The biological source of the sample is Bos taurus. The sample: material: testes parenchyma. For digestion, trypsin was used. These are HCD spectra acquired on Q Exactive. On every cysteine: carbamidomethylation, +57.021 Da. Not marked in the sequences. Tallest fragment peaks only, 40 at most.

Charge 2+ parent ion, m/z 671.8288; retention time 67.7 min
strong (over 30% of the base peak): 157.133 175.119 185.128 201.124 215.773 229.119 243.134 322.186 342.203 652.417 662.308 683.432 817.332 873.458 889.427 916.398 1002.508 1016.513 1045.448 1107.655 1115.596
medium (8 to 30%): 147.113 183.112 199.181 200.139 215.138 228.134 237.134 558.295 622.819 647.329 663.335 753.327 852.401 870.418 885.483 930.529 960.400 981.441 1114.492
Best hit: ALLEVYNM[+15.9949]MSR
Confidence: 65%
Close rivals: ALLEVYNMM[+15.9949]SR (confidence 35%)
Localization is not certain.
From protein: Complement factor B (CFB, P81187) | Protein's organism: Bos taurus
What each peak is (first sequence): 185.13 (b2); 817.33 (y6); 157.13 (a2); 916.40 (y7); 175.12 (y1); 1045.45 (y8); 852.40 (y7-CH4SO); 981.44 (y8-CH4SO)
Probable second peptide in the scan: VELLNQLEEEK/2 at m/z 672.36, with 147.11 (y1); 229.12 (b2); 342.20 (b3); 647.33 (y5); 889.43 (y7); 1002.51 (y8); 1115.60 (y9)